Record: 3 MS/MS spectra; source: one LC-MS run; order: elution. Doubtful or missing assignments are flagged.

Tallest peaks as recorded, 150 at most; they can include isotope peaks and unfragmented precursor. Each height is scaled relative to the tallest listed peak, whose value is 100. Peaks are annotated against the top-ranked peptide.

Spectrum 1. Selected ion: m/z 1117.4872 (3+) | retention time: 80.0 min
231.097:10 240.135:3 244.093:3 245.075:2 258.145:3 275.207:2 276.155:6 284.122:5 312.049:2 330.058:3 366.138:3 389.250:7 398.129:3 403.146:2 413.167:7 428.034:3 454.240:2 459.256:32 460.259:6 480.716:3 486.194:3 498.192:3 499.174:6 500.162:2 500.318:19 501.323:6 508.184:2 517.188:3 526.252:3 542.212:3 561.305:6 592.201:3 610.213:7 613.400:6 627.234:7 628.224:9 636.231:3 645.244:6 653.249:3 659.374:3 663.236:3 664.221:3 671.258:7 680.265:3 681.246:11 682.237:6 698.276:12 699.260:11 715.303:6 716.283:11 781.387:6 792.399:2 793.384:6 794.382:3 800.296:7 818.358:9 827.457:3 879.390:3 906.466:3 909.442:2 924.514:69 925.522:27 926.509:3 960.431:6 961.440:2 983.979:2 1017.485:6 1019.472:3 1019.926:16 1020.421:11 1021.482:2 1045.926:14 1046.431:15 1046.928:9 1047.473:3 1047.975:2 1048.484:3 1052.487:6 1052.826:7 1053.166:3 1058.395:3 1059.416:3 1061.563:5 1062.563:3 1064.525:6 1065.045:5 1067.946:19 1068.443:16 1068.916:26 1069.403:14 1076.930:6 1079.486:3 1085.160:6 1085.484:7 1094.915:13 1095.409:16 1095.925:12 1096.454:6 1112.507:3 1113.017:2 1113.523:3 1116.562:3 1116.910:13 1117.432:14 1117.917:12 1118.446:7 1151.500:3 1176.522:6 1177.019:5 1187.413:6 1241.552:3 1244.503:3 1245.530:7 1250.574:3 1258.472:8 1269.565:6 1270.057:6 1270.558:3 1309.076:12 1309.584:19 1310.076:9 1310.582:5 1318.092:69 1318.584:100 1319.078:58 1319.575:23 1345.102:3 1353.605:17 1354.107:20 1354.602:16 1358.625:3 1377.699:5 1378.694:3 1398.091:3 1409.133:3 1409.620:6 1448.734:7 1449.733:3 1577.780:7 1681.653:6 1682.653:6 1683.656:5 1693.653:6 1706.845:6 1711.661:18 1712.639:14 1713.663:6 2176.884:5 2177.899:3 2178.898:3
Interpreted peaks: 459.256 -> y4; 659.374 -> y6 +SL; 827.457 -> y8 +PA; 924.514 -> y9 +P; 1061.563 -> y10 +H; 1377.699 -> y13 +TNT; 1448.734 -> y14 +A; 1577.780 -> y15 +E; 1706.845 -> y16 +E; 1047.473 -> y19²⁺ +EEE; 1176.522 -> y21²⁺ +EE; 1269.565 -> y23²⁺ +GE; 1318.092 -> y24²⁺ +P; 1353.605 -> y25²⁺ +A; 231.097 -> b2 +TE; 403.146 -> b4 +GN[Deamidated]; 517.188 -> b5 +N; 645.244 -> b6 +Q; 716.283 -> b7 +A; 258.145 -> y2-NH3; 454.240 -> y9-NH3²⁺; 909.442 -> y17-H2O²⁺; 1309.076 -> y24-H2O²⁺; 1345.102 -> y25-NH3²⁺; 1409.133 -> y26-NH3²⁺; 499.174 -> b5-H2O; 500.162 -> b5-NH3; 627.234 -> b6-H2O; 628.224 -> b6-NH3; 698.276 -> b7-H2O; 699.260 -> b7-NH3; 284.122 -> int. PGE; 413.167 -> int. PGEE; 542.212 -> int. PGEEE; 460.259 -> y4 isotope; 925.522 -> y9 isotope; 1047.975 -> y19²⁺ isotope; 1048.484 -> y19²⁺ 2nd isotope; 1062.563 -> y10 isotope; 1177.019 -> y21²⁺ isotope; 1270.057 -> y23²⁺ isotope; 1270.558 -> y23²⁺ 2nd isotope; 1309.584 -> y24-H2O²⁺ isotope; 1310.076 -> y24-H2O²⁺ 2nd isotope; 1310.582 -> y24-H2O²⁺ 3rd isotope; 1318.584 -> y24²⁺ isotope; 1319.078 -> y24²⁺ 2nd isotope; 1319.575 -> y24²⁺ 3rd isotope; 1354.107 -> y25²⁺ isotope; 1354.602 -> y25²⁺ 2nd isotope; 1378.694 -> y13 isotope; 1449.733 -> y14 isotope
Leading candidate: TEGN[Deamidated]NQAPGEEEEEEEEATNTHPPASLPSQK
Probability correct: 0.55
Other possibilities: TEGNN[Deamidated]QAPGEEEEEEEEATNTHPPASLPSQK (confidence 0.40)

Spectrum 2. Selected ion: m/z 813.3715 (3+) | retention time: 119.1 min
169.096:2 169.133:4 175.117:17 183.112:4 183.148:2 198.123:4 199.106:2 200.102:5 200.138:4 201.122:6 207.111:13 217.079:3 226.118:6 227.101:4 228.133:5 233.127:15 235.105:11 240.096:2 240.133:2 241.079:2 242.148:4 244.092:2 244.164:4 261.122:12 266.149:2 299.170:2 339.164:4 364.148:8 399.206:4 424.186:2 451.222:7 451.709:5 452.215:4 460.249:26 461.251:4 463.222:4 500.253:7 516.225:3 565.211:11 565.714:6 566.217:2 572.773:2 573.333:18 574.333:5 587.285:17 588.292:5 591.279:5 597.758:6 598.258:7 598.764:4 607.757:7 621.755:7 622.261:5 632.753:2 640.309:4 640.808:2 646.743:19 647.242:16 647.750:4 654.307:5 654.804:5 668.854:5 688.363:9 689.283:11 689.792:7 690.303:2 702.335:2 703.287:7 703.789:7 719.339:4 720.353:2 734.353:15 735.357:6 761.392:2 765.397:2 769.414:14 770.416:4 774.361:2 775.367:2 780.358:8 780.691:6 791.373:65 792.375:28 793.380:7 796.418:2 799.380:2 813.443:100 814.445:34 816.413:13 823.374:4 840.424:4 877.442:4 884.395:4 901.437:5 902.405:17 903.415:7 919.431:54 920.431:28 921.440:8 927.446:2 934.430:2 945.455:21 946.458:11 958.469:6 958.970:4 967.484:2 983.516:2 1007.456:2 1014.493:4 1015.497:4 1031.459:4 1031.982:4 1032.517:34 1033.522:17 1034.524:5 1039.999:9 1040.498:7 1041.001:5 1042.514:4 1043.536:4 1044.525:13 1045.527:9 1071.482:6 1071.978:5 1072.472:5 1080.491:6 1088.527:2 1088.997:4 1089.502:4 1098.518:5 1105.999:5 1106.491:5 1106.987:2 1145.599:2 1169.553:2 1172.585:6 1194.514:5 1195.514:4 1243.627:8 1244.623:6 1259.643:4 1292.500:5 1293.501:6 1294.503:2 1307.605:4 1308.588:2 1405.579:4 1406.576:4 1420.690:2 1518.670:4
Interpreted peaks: 175.117 -> y1 +R; 399.206 -> y3 +SH; 500.253 -> y4 +T; 587.285 -> y5 +S; 734.353 -> y6 +F; 791.373 -> y7 +G; 919.431 -> y8 +Q; 1032.517 -> y9 +L; 1145.599 -> y10 +I; 1259.643 -> y11 +N; 1007.456 -> y17²⁺; 1088.997 -> y18²⁺ +Y; 261.122 -> b2 +YP; 424.186 -> b3 +Y; 1292.500 -> b10; 646.743 -> b10²⁺; 1405.579 -> b11 +I; 703.287 -> b11²⁺; 1518.670 -> b12 +L; 774.361 -> y7-NH3; 901.437 -> y8-H2O; 902.405 -> y8-NH3; 451.222 -> y8-H2O²⁺; 451.709 -> y8-NH3²⁺; 1014.493 -> y9-H2O; 1015.497 -> y9-NH3; 958.469 -> y17-H3PO4²⁺; 1039.999 -> y18-H3PO4²⁺; 1088.527 -> y19-H3PO4²⁺; 823.374 -> b7-H3PO4; 1194.514 -> b10-H3PO4; 597.758 -> b10-H3PO4²⁺; 1307.605 -> b11-H3PO4; 654.307 -> b11-H3PO4²⁺; 1420.690 -> b12-H3PO4; 233.127 -> a2; 200.138 -> int. NI-CO; 207.111 -> int. FS-CO; 228.133 -> int. NI; 235.105 -> int. FS; 242.148 -> int. LQ; 244.092 -> int. EN; 299.170 -> int. LQG; 452.215 -> y8-NH3²⁺ isotope; 588.292 -> y5 isotope; 598.258 -> b10-H3PO4²⁺ isotope; 598.764 -> b10-H3PO4²⁺ 2nd isotope; 647.242 -> b10²⁺ isotope; 654.804 -> b11-H3PO4²⁺ isotope; 703.789 -> b11²⁺ isotope; 735.357 -> y6 isotope; 775.367 -> y7-NH3 isotope; 792.375 -> y7 isotope; 793.380 -> y7 2nd isotope; 903.415 -> y8-NH3 isotope; 920.431 -> y8 isotope; 921.440 -> y8 2nd isotope; 958.970 -> y17-H3PO4²⁺ isotope; 1033.522 -> y9 isotope; 1034.524 -> y9 2nd isotope; 1040.498 -> y18-H3PO4²⁺ isotope; 1041.001 -> y18-H3PO4²⁺ 2nd isotope; 1089.502 -> y18²⁺ isotope; 1195.514 -> b10-H3PO4 isotope; 1293.501 -> b10 isotope; 1294.503 -> b10 2nd isotope; 1406.576 -> b11 isotope
Leading candidate: YPYSSRS[Phospho]QENILQGFSTSHR picked at isotope +1
Probability correct: 0.45
Other possibilities: YPYSS[Phospho]RSQENILQGFSTSHR picked at isotope +1 (confidence 0.25); YPYS[Phospho]SRSQENILQGFSTSHR picked at isotope +1 (confidence 0.25)

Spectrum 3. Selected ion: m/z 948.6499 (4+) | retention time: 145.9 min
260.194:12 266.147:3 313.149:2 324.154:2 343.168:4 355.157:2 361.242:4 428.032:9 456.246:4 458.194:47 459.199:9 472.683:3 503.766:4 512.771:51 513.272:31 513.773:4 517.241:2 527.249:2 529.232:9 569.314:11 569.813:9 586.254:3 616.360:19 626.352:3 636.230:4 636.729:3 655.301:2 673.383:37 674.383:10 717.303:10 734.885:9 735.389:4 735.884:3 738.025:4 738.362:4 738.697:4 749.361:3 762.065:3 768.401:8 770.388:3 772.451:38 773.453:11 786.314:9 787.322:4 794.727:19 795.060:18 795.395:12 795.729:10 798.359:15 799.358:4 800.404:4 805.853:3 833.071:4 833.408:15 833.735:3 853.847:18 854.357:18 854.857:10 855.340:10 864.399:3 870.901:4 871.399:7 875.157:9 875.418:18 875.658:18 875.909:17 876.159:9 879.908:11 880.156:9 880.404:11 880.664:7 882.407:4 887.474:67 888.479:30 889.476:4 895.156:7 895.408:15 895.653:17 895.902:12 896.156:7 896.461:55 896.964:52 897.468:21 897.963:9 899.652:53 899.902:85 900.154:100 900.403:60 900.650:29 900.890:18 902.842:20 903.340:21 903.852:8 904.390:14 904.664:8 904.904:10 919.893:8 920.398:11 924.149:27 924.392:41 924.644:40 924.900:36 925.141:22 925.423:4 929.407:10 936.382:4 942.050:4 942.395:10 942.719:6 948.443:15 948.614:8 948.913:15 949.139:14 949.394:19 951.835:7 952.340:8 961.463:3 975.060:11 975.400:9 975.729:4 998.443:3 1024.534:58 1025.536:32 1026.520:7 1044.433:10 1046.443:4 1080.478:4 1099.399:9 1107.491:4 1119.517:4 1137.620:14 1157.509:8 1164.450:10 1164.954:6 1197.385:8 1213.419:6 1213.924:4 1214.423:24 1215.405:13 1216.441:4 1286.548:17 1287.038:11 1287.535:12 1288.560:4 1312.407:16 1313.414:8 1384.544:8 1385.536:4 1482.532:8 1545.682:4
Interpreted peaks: 260.194 -> y2 +IK; 361.242 -> y3 +T; 616.360 -> y6 +PGT; 673.383 -> y7 +G; 772.451 -> y8 +V; 887.474 -> y9 +D; 1024.534 -> y10 +H; 512.771 -> y10²⁺; 1137.620 -> y11 +L; 569.314 -> y11²⁺; 734.885 -> y14²⁺ +MSL; 896.461 -> y17²⁺ +PPE; 738.025 -> y20³⁺ +PRS[Phospho]; 794.727 -> y22³⁺ +GL; 833.071 -> y23³⁺ +D; 343.168 -> b3 +RGE; 458.194 -> b4 +D; 529.232 -> b5 +A; 586.254 -> b6 +G; 503.766 -> y10-H2O²⁺; 786.314 -> b8-H3PO4; 1197.385 -> b11-H3PO4; 1312.407 -> b12-H3PO4; 951.835 -> b17-H3PO4²⁺; 924.149 -> precursor-H3PO4⁴⁺; 313.149 -> int. GPGT; 324.154 -> int. PPE; 459.199 -> b4 isotope; 513.272 -> y10²⁺ isotope; 513.773 -> y10²⁺ 2nd isotope; 569.813 -> y11²⁺ isotope; 674.383 -> y7 isotope; 735.389 -> y14²⁺ isotope; 738.362 -> y20³⁺ isotope; 738.697 -> y20³⁺ 2nd isotope; 773.453 -> y8 isotope; 787.322 -> b8-H3PO4 isotope; 795.060 -> y22³⁺ isotope; 795.395 -> y22³⁺ 2nd isotope; 795.729 -> y22³⁺ 3rd isotope; 888.479 -> y9 isotope; 889.476 -> y9 2nd isotope; 896.964 -> y17²⁺ isotope; 897.468 -> y17²⁺ 2nd isotope; 897.963 -> y17²⁺ 3rd isotope; 924.392 -> precursor-H3PO4⁴⁺ isotope; 924.644 -> precursor-H3PO4⁴⁺ 2nd isotope; 924.900 -> precursor-H3PO4⁴⁺ 3rd isotope; 952.340 -> b17-H3PO4²⁺ isotope; 1025.536 -> y10 isotope; 1313.414 -> b12-H3PO4 isotope
Leading candidate: RGEDAGMS[Phospho]S[Phospho]EDDGLPRS[Phospho]PPEMSLLHDVGPGTTIK
Probability correct: 0.95
Bond coverage: 17 of 33

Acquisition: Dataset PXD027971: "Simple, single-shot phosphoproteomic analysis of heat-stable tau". Species in the dataset: Macaca mulatta and Rattus norvegicus. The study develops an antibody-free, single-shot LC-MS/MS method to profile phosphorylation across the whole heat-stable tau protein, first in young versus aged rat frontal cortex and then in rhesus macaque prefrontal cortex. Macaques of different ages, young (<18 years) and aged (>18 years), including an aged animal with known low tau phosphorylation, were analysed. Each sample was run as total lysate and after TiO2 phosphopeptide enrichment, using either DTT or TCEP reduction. The enzyme used for digestion was trypsin. Source instrument: Q Exactive.